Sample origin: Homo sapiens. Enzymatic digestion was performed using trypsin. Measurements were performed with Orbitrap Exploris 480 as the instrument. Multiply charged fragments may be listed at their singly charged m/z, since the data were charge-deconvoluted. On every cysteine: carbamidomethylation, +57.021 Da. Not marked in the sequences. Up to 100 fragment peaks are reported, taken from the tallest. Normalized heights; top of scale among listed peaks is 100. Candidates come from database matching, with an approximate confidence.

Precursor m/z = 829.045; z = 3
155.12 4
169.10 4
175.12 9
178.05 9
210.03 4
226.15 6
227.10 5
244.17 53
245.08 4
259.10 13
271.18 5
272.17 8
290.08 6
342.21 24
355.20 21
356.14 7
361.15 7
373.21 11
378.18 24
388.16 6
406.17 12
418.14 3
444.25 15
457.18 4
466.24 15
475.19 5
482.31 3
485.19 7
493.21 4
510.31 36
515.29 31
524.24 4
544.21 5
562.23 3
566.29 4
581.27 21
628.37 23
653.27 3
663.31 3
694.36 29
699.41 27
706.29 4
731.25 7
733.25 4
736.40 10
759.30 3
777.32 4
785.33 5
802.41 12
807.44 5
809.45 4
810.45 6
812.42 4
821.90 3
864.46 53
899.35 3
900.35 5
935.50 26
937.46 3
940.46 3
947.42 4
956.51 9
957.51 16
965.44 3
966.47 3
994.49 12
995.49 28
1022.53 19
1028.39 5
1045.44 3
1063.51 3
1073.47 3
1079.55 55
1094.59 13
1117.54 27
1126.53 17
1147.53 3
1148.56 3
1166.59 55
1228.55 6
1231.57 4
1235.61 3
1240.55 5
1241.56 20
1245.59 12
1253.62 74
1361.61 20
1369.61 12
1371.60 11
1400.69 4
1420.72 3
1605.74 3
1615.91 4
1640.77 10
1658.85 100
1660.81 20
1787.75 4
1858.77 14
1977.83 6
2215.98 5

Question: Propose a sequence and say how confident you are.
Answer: KAAAPAPEEEMDECEQALAAEPK - 99%

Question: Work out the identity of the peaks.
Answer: 244.17 -> y(2) | 373.21 -> y(3) | 444.25 -> y(4) | 515.29 -> y(5) | 628.37 -> y(6) | 699.41 -> y(7) | 956.51 -> y(9) | 1245.59 -> y(11) | 271.18 -> b(3) | 342.21 -> b(4) | 510.31 -> b(6) | 736.40 -> b(8) | 994.49 -> b(10) | 1240.55 -> b(12) | 1369.61 -> b(13) | 226.15 -> y(2)-H2O | 355.20 -> y(3)-H2O | 809.45 -> y(8)-H2O | 810.45 -> y(8)-NH3 | 1228.55 -> y(11)-NH3 | 485.19 -> PEEE internal | 524.24 -> PAPEE internal

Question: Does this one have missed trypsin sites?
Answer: No cut occurred after K1, so the count is 1.

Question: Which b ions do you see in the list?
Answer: b3, b4, b6, b8, b10, b12 and b13.